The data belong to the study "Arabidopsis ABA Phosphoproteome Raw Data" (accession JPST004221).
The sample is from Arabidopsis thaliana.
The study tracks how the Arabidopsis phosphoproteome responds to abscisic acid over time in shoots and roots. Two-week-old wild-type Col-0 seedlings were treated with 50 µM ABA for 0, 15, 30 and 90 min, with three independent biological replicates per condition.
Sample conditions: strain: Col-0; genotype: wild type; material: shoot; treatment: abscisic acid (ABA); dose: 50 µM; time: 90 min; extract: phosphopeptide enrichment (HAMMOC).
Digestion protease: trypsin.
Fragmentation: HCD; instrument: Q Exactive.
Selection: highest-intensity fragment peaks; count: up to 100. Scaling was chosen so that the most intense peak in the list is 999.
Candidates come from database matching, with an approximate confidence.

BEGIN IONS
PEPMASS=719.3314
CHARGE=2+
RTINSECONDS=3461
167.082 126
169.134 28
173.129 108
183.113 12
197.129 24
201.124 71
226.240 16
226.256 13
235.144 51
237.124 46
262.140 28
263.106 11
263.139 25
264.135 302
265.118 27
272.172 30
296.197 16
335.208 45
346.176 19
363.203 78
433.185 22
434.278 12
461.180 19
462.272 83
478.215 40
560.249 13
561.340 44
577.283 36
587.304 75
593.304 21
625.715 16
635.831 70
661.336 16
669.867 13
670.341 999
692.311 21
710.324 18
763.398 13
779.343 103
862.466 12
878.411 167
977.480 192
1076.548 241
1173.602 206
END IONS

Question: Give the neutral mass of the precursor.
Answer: Neutral mass = 2 × (m/z − 1.00728) = 1436.648 Da.

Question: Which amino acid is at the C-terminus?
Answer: The residue is lysine (K).

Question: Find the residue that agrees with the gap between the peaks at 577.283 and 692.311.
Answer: The residue mass of aspartate (D) is 115.027, which matches the gap of 115.028.

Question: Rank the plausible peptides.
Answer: S[Phospho]PPVVVSDVSEDK
Confidence in the match: confident, 99%
Runners-up: none

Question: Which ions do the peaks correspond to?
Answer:
b2-98 167.082
internal PV-28 169.134
internal PV 197.129
y2 262.140
b3-98 264.135
internal PVV 296.197
b4-98 363.203
a4 433.185
b4 461.180
b5-98 462.272
y4 478.215
b5 560.249
b6-98 561.340
y5 577.283
y11(2+) 587.304
y12(2+) 635.831
parent-98(2+) 670.341
y6 692.311
parent-18(2+) 710.324
b8-98 763.398
y7 779.343
b9-98 862.466
y8 878.411
y9 977.480
y10 1076.548
y11 1173.602

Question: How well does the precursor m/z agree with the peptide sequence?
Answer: Against the calculated m/z of 719.3291, the error is +3.2 ppm.